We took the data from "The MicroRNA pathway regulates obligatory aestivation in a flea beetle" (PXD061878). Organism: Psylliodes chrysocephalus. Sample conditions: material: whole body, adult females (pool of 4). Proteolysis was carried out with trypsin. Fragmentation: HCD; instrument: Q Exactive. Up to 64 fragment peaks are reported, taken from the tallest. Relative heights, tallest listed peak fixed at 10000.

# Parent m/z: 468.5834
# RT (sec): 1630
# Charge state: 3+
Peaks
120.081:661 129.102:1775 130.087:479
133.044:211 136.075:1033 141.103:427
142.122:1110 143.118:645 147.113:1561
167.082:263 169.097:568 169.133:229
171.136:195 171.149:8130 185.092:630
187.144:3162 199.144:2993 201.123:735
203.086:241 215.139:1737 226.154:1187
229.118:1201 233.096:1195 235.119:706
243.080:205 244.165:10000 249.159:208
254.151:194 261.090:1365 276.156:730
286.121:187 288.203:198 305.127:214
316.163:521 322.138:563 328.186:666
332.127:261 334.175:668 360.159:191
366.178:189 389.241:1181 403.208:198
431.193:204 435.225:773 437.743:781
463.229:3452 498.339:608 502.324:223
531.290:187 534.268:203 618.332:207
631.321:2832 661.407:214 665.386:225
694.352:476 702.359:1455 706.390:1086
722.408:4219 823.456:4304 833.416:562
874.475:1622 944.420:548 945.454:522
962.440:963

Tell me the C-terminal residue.
Lysine [K].

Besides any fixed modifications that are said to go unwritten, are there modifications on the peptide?
None.

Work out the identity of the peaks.
y(1)-H2O at 129.102, y(1)-NH3 at 130.087, y(1) at 147.113, a(2) at 171.149, b(2) at 199.144, y(2)-H2O at 226.154, y(2) at 244.165, b(3) at 328.186, internal-EMA at 332.127, internal-VEM at 360.159, internal-HLD at 366.178, internal-PAPH at 403.208, internal-VEMA at 431.193, y(8)(2+) at 437.743, internal-PHLD at 463.229, internal-PAPHLD at 631.321, y(6) at 706.390, y(8) at 874.475

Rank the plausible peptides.
1. VVEMAPAPHLDPK (99%)
Further peaks fit a co-eluting peptide: ITGYIIEK [z=2] - b(2) at 215.139, y(2) at 276.156, y(3) at 389.241, b(4) at 435.225, y(4) at 502.324, y(5) at 665.386, y(6) at 722.408, y(7) at 823.456